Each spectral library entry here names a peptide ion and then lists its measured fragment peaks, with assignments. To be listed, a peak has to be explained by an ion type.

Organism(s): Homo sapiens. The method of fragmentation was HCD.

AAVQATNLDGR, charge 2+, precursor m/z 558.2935
115.087 7 a2
143.082 14 b2
143.118 4 int(AV-CO)
158.092 2 y1-NH3
171.113 2 int(AV)
172.108 2 int(QA-CO)
175.119 7 y1
200.103 4 int(QA)
215.114 3 y2-NH3
228.134 22 int(VQ)
232.141 48 y2
242.150 14 b3
299.172 5 int(AVQ)
329.660 1 y6-NH3++
342.213 1 a4
347.168 11 y3
370.209 4 b4
400.218 1 int(VQAT)
428.716 23 y8-H2O++
441.243 2 b5
460.251 9 y4
574.295 15 y5
657.337 3 y6-H2O
658.318 1 y6-NH3
675.342 56 y6
728.368 11 y7-H2O
746.378 100 y7
856.428 11 y8-H2O
857.412 25 y8-NH3
874.437 54 y8
973.505 12 y9
Estimated confidence: firm, 99%

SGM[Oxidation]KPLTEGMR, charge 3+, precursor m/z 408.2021
117.066 34 a2
145.061 54 b2
158.093 9 y1-NH3
175.119 41 y1
183.149 10 int(PL-CO)
203.103 12 int(TE-CO)
205.064 5 int(GM[Oxidation])
211.144 7 int(PL)
213.086 6 int(TE-H2O)
231.099 12 int(TE)
276.138 12 int(M[Oxidation]K)
292.097 6 b3
294.181 4 int(PLT-H2O)
306.160 8 y2
312.192 5 int(PLT)
339.239 11 int(KPL)
346.155 4 y3-NH3
363.181 100 y3
420.191 5 b4
440.288 7 int(KPLT)
453.247 4 b5-CH4SO
466.255 5 y8++
474.210 14 y4-H2O
492.224 78 y4
566.331 6 b6-CH4SO
568.286 5 y10++
575.261 5 y5-H2O
593.272 55 y5
630.326 16 b6
706.357 6 y6
713.369 5 b7-H2O
731.379 4 b7
785.399 14 y7-H2O
803.407 47 y7
Estimated confidence: firm, 99%

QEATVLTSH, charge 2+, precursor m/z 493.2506
110.072 30 imm H
145.097 9 int(AT-CO)
155.082 6 int(AT-H2O)
156.077 95 y1
171.077 3 int(TS-H2O)
173.092 7 int(AT)
173.129 9 int(TV-CO)
189.087 3 int(TS)
201.124 6 int(TV)
225.099 23 y2-H2O
230.114 12 a2
240.098 22 b2-H2O
241.082 17 b2-NH3
243.109 53 y2
258.109 15 b2
311.136 9 b3-H2O
312.120 16 b3-NH3
326.144 4 y3-H2O
329.145 7 b3
344.157 52 y3
412.182 5 b4-H2O
413.167 27 b4-NH3
439.230 18 y4-H2O
457.241 100 y4
484.246 63 p-H2O++
511.251 15 b5-H2O
538.300 5 y5-H2O
556.310 48 y5
624.336 17 b6-H2O
657.358 24 y6
710.385 5 y7-H2O
725.383 5 b7-H2O
728.394 31 y7
812.413 7 b8-H2O
Estimated confidence: firm, 99%

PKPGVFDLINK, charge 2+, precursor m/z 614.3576
120.081 29 imm F
129.102 100 y1-H2O
130.086 5 y1-NH3
147.113 13 y1
226.155 39 b2
254.149 5 int(PGV)
261.156 10 y2
401.218 8 int(PGVF)
487.323 6 y4
501.783 15 y9++
516.241 5 int(PGVFD)
565.830 5 y10++
749.420 6 y6
985.534 3 y9-NH3
1002.560 56 y9
Estimated confidence: firm, 99%

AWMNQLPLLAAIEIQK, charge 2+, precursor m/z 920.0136
159.092 5 imm W
211.144 4 int(LP)
230.129 10 a2
242.150 3 int(QL)
243.109 11 int(NQ)
246.090 6 int(MN)
257.161 3 y2-H2O
258.123 40 b2
258.144 3 y2-NH3
275.171 5 y2
324.228 5 int(LPL)
356.191 7 int(NQL)
374.149 16 int(MNQ)
385.207 3 int(AAIE)
388.255 6 y3
389.164 6 b3
395.265 5 int(PLLA)
432.170 2 int(WMN)
466.302 12 int(PLLAA)
487.234 5 int(MNQL)
499.288 3 y4-H2O
503.206 7 b4
517.298 14 y4
579.386 10 int(PLLAAI)
614.237 8 b5-NH3
630.383 8 y5
631.265 11 b5
701.421 11 y6
716.353 3 a6
727.323 10 b6-NH3
744.349 10 b6
772.455 15 y7
885.540 7 y8
998.625 3 y9
1095.677 100 y10
1208.761 17 y11
1336.820 4 y12
1450.864 6 y13
Estimated confidence: firm, 99%